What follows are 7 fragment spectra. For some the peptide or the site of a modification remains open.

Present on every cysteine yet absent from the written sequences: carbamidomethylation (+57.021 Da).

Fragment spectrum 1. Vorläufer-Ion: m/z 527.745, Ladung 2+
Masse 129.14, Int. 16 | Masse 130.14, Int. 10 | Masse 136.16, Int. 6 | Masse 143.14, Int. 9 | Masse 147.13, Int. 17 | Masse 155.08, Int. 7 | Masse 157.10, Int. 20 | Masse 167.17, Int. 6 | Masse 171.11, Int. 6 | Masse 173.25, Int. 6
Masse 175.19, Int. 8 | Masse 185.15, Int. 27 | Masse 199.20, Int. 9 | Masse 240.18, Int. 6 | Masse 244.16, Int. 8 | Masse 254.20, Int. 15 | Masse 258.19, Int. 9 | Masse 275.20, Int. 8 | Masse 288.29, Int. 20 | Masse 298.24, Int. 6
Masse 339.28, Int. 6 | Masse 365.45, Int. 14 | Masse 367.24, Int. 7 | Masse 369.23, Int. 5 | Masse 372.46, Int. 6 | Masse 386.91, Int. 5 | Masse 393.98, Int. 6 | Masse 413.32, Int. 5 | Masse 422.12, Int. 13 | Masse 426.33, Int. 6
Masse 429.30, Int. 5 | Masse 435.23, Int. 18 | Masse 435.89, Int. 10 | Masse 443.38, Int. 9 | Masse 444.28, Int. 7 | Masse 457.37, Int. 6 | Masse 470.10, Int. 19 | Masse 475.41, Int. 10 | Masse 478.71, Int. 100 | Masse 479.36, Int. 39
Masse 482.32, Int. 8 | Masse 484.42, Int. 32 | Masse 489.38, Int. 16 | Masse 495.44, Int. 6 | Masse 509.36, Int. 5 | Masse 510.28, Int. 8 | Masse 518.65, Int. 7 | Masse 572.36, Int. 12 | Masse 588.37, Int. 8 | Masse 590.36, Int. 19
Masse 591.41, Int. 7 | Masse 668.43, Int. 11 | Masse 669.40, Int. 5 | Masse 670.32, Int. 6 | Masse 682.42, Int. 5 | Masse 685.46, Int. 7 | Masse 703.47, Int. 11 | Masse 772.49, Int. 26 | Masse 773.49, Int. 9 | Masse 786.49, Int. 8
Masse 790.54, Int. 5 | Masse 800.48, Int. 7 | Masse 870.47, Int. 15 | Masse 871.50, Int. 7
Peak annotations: 147.13: y1 +K; 275.20: y2 +Q; 475.41: y4 +SI; 590.36: y5 +D; 703.47: y6 +I; 870.47: y7 +S(ph); 435.89: y7++; 484.42: y8++ +P; 185.15: b2 +SP; 129.14: y1-H2O; 258.19: y2-NH3; 457.37: y4-H2O; 572.36: y5-H2O; 685.46: y6-H2O; 772.49: y7-H3PO4; 386.91: y7-H3PO4++; 167.17: b2-H2O; 254.20: b3-H3PO4; 367.24: b4-H3PO4; 482.32: b5-H3PO4; 682.42: b7-H3PO4; 157.10: a2; 478.71: p-H3PO4++; 591.41: y5 isotope; 773.49: y7-H3PO4 isotope; 871.50: y7 isotope
Peptide call: SPS(ph)IDSIQK [80%]; else SPSIDS(ph)IQK [20%]
Same sequence; the site is what is uncertain.

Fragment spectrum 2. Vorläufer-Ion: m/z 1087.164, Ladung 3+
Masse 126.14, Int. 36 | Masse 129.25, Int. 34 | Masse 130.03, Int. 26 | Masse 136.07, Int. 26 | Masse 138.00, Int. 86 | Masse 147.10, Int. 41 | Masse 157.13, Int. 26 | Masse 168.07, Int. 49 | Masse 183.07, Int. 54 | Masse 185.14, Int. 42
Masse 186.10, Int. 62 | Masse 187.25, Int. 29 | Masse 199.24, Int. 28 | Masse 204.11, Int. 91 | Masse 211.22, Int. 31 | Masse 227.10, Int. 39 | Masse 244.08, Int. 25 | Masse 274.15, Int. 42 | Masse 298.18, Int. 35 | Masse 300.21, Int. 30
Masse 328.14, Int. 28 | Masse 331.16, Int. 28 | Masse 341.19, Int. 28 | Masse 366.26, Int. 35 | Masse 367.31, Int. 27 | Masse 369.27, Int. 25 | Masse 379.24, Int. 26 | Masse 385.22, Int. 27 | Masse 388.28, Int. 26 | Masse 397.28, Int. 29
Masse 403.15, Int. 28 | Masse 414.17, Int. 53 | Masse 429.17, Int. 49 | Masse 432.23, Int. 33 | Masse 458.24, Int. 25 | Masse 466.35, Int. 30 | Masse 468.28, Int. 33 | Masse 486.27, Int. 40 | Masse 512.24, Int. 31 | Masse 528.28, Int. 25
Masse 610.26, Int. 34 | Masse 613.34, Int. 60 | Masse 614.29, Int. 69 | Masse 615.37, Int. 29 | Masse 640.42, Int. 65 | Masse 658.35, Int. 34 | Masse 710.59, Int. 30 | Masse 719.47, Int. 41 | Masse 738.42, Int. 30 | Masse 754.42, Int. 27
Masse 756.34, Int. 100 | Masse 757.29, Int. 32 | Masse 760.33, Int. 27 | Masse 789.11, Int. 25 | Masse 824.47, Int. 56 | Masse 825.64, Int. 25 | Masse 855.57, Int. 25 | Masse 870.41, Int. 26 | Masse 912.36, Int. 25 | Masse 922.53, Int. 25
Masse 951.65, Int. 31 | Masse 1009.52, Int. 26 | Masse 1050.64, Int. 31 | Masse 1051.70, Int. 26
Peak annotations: -
Peptide call: no reliable match

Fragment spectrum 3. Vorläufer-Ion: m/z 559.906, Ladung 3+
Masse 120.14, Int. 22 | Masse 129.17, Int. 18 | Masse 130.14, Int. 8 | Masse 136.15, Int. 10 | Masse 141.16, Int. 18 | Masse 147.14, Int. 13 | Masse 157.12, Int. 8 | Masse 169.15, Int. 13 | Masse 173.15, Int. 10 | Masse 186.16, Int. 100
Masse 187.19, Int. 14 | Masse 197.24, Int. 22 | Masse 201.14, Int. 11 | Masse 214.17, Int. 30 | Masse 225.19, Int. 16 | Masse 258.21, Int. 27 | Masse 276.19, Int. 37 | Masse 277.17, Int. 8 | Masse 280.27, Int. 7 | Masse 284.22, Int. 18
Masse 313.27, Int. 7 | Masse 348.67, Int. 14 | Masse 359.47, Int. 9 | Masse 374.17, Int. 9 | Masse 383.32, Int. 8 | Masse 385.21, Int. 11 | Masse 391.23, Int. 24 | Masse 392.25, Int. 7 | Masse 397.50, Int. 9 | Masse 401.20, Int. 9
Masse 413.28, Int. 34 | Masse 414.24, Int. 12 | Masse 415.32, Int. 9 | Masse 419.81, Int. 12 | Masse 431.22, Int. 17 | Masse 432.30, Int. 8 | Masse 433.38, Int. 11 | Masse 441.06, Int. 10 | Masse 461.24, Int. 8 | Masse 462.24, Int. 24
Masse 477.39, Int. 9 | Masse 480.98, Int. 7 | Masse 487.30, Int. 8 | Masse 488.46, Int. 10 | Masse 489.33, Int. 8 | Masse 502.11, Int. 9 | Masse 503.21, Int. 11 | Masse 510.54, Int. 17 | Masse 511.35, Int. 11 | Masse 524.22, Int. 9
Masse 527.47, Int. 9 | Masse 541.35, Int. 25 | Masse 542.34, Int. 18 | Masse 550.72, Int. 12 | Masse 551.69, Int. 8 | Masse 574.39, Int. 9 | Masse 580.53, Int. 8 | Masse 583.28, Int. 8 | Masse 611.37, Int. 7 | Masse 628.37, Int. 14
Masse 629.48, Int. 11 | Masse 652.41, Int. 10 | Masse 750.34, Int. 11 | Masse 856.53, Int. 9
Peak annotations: 413.28: y3 +GT(ph)R; 583.28: y9++; 186.16: b2 +KG; 441.06: b8++; 157.12: y1-H2O; 258.21: y2-H3PO4; 462.24: y4-H3PO4; 169.15: b2-NH3; 527.47: p-H3PO4+++; 120.14: imm(F)
Peptide call: KGLDVTHET(ph)GFGT(ph)R [80%]; else KGLDVT(ph)HETGFGT(ph)R [10%]
Same sequence; the site is what is uncertain.

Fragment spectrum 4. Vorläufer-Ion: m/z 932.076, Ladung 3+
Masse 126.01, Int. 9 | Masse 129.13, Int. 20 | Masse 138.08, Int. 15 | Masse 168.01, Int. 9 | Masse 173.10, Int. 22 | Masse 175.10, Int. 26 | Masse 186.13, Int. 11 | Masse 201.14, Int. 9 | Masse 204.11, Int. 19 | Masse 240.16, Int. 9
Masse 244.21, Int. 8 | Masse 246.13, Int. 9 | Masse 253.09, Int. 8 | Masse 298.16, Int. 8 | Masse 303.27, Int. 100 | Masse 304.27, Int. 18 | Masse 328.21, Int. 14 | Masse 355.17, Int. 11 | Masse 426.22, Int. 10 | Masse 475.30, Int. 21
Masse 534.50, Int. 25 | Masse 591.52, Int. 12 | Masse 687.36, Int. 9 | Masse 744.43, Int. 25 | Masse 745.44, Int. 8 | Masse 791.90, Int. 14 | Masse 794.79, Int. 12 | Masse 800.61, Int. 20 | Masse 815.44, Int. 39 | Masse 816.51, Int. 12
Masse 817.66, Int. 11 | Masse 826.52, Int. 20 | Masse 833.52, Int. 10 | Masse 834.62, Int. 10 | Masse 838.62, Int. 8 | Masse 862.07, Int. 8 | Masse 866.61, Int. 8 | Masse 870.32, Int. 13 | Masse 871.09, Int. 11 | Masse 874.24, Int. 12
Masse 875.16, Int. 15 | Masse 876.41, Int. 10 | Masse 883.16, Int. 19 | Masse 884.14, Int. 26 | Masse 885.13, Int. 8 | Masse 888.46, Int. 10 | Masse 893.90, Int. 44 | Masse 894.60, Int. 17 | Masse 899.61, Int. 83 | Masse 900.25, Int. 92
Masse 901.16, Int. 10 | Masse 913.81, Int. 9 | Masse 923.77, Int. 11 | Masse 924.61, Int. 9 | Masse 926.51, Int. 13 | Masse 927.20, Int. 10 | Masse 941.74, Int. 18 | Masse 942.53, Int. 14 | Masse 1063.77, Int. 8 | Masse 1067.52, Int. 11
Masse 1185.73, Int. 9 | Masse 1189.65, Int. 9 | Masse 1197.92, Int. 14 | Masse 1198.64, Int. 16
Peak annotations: 175.10: y1 +R; 303.27: y2 +K; 475.30: y4 +GD; 687.36: y6 +PD; 744.43: y7 +G; 815.44: y8 +A; 1067.52: y10 +HD; 534.50: y10++; 591.52: y11++ +N; 876.41: y17++; 201.14: b2 +SL; 298.16: b3-H2O; 355.17: b4-H2O; 426.22: b5-H2O; 884.14: b17-H3PO4++; 941.74: b18-H3PO4++; 173.10: a2; 899.61: p-H3PO4+++; 745.44: y7 isotope; 816.51: y8 isotope
Peptide call: SLDGAEFS(ph)RPASVSENHDAGPDGDKR [40%]; else S(ph)LDGAEFSRPASVSENHDAGPDGDKR [40%]; else anything else [20%]
Same sequence; the site is what is uncertain.

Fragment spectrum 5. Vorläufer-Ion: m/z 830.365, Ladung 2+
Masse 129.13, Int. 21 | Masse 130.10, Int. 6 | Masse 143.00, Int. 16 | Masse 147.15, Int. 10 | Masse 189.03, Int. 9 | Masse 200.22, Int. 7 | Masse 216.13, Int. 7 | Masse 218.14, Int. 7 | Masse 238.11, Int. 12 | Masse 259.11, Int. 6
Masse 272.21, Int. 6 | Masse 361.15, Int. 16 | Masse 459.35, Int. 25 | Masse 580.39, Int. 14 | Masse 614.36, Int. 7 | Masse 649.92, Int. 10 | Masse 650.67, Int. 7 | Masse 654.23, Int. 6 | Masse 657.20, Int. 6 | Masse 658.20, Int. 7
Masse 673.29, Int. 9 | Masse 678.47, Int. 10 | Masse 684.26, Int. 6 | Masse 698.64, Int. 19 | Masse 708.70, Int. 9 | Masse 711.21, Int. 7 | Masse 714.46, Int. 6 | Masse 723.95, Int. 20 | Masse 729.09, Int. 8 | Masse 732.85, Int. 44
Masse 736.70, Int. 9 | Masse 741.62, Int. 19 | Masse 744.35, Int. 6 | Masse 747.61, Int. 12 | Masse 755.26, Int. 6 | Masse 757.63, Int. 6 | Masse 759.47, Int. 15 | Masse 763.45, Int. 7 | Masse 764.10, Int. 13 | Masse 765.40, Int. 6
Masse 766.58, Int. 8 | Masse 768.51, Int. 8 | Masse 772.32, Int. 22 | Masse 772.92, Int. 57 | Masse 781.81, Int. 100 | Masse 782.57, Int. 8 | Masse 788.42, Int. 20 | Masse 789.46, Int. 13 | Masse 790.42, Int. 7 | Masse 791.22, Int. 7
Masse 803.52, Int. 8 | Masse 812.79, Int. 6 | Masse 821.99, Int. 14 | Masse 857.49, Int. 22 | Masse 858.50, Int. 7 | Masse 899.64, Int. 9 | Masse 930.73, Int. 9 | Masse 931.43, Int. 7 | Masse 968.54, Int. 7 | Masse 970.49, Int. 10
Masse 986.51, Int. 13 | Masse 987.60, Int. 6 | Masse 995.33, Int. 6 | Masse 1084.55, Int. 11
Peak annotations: -
Peptide call: no confident match

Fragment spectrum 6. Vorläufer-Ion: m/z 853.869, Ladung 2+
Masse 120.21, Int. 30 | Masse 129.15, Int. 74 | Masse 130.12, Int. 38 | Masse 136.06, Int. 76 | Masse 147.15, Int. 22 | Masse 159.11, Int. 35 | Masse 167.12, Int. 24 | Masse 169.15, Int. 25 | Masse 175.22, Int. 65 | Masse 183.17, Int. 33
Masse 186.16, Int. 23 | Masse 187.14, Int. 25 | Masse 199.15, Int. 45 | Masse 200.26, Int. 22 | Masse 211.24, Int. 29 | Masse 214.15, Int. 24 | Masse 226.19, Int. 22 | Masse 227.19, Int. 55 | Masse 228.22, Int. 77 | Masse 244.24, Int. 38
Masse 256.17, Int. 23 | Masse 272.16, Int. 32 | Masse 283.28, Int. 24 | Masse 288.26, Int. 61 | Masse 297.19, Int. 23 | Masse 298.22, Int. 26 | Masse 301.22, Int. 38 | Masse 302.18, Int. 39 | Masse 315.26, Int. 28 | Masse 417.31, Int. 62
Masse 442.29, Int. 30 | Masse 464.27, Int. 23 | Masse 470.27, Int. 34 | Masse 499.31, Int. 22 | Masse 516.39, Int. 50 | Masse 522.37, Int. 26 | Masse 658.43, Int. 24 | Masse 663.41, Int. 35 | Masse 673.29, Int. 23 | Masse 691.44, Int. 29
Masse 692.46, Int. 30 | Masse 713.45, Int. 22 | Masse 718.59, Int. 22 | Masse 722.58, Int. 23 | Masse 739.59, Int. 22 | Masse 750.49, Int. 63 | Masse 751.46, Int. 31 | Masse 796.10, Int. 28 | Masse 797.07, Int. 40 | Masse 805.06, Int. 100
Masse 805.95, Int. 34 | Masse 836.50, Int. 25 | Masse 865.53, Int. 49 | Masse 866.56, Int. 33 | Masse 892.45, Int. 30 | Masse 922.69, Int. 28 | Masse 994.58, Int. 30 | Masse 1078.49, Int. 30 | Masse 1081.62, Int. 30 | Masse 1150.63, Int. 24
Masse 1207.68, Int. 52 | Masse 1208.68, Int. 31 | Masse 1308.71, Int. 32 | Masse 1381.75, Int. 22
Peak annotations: 175.22: y1 +R; 288.26: y2 +I; 417.31: y3 +E; 516.39: y4 +V; 663.41: y5 +F; 750.49: y6 +S; 865.53: y7 +D; 994.58: y8 +E; 1081.62: y9 +S; 228.22: b2 +LN; 315.26: b3 +S; 713.45: b7; 499.31: y4-NH3; 1150.63: y10-H3PO4; 1207.68: y11-H3PO4; 1381.75: y13-H3PO4; 691.44: y13-H3PO4++; 211.24: b2-NH3; 297.19: b3-H2O; 298.22: b3-NH3; 442.29: b5-NH3; 805.06: p-H3PO4++; 120.21: imm(F); 751.46: y6 isotope; 866.56: y7 isotope; 1208.68: y11-H3PO4 isotope
Peptide call: LNSSGS(ph)SEDSFVEIR [70%]; else LNSSGSS(ph)EDSFVEIR [15%]; else LNSS(ph)GSSEDSFVEIR [10%]
Same sequence; the site is what is uncertain.
Taxon: Homo sapiens

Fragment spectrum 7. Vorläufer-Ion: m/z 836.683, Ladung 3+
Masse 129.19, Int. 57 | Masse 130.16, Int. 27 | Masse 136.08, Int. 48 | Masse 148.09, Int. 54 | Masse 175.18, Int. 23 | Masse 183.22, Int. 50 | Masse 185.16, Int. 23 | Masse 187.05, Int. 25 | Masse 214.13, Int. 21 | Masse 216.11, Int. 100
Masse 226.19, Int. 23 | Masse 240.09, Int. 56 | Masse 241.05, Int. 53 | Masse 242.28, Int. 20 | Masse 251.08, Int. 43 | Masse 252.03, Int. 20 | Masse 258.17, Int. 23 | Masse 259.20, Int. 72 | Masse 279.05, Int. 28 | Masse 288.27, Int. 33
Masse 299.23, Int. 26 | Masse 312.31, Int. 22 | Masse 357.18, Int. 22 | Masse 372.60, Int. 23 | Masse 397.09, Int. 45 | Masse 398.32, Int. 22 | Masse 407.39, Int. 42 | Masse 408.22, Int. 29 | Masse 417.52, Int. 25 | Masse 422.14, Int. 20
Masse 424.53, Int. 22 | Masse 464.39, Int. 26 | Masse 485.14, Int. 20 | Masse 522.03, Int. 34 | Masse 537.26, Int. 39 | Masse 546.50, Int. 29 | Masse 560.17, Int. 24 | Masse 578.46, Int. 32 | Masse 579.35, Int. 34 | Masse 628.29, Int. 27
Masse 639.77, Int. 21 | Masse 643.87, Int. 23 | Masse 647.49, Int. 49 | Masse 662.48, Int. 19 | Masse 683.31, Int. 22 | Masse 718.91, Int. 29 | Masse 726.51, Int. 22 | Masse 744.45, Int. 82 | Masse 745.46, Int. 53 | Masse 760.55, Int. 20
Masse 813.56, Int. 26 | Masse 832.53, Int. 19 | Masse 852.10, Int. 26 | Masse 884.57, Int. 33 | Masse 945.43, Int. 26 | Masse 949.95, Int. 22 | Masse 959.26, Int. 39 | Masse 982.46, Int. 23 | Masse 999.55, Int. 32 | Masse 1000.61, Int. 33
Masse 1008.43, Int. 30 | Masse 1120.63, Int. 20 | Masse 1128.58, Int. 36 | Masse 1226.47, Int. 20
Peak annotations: 175.18: y1 +R; 288.27: y2 +L; 417.52: y3 +E; 546.50: y4 +E; 647.49: y5 +T; 744.45: y6 +P; 982.46: y8 +AS(ph); 1226.47: y10 +ED; 718.91: y12++ +PI; 216.11: b2 +SK; 726.51: y6-H2O; 813.56: y7-H3PO4; 407.39: y7-H3PO4++; 884.57: y8-H3PO4; 999.55: y9-H3PO4; 299.23: b3-H3PO4; 397.09: b3 or b7++; 959.26: y16++ or y17-H3PO4++
Peptide call: SKT(ph)PPSNLS(ph)PIEDAS(ph)PTEELR [80%]; else SKT(ph)PPS(ph)NLSPIEDAS(ph)PTEELR [10%]
Same sequence; the site is what is uncertain.
Taxon: Homo sapiens

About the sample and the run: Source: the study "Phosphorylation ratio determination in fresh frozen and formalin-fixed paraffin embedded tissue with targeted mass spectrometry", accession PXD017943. Sample species: Homo sapiens. The data come from Orbitrap Fusion Lumos. Fragment tolerance: 0.5 m/z.